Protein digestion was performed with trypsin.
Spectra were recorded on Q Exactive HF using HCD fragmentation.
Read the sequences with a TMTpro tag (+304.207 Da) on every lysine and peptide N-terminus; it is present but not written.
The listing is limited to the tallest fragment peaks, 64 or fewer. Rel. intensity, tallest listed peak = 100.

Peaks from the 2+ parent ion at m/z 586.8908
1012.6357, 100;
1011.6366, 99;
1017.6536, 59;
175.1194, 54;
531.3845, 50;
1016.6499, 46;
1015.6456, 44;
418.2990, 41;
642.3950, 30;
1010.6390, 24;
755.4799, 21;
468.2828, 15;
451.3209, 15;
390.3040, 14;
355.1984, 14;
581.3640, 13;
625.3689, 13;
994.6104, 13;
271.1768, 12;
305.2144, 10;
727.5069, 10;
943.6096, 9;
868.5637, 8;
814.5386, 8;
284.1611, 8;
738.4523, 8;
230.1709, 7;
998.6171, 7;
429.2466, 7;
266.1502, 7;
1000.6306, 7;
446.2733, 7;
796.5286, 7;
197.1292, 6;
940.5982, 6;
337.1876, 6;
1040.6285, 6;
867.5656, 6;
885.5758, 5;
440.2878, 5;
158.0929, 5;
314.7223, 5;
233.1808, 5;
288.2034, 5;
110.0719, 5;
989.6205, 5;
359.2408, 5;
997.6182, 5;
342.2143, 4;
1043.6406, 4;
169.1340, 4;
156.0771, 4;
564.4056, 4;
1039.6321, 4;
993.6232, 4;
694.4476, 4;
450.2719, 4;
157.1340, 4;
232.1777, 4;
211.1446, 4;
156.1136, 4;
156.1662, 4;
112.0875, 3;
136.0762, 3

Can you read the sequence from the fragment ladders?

Precursor at m/z 586.8908 and 2+, hence neutral mass 1171.767 Da.

With water plus a proton (19.018) as the starting point, the y ladder from the C-terminus reads:
y1 175.1194: +156.1016 = R
y2 288.2034: +113.0840 = L/I
y3 359.2408: +71.0374 = A
y4 446.2733: +87.0325 = S
y6 642.3950: +196.1217 = maybe P + V; order not shown
y7 755.4799: +113.0849 = L/I
What is left from the last y ion to MH+: 417.29 = L/I with the terminal +304.21

b series | from N-terminus | start H+ (1.007):
b1 418.2990: +417.2917 = L/I with the terminal +304.21
b2 531.3845: +113.0855 = L/I
b4 727.5069: +196.1224 = maybe P + V; order not shown
b5 814.5386: +87.0317 = S
b6 885.5758: +71.0372 = A
From the end of the b ladder to the whole peptide (MH+, less water): 269.19 = maybe L/I + R; order not shown

Putting the steps together: LL[gap 196.1224]SALR. This is not a full sequence. L = Leu or Ile.

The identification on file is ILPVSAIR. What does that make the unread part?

- PV: calculated 196.121, observed 196.1224
Whole peptide: calculated 1171.761 Da, measured 1171.767.

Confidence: 0.99
Peak assignments: imm R-NH3 (112.0875) | y1-NH3 (158.0929) | y1 (175.1194) | int. PVS-H2O (266.1502) | y2-NH3 (271.1768) | int. PVS (284.1611) | y2 (288.2034) | whole tag (305.2144) | y3-NH3 (342.2143) | int. PVSA (355.1984) | y3 (359.2408) | a1 (390.3040) | b1 (418.2990) | y4-NH3 (429.2466) | y4 (446.2733) | int. PVSAI (468.2828) | b2 (531.3845) | y6-NH3 (625.3689) | y6 (642.3950) | b4 (727.5069) | y7-NH3 (738.4523) | y7 (755.4799) | b5-H2O (796.5286) | b5 (814.5386) | b6-H2O (867.5656) | b6 (885.5758)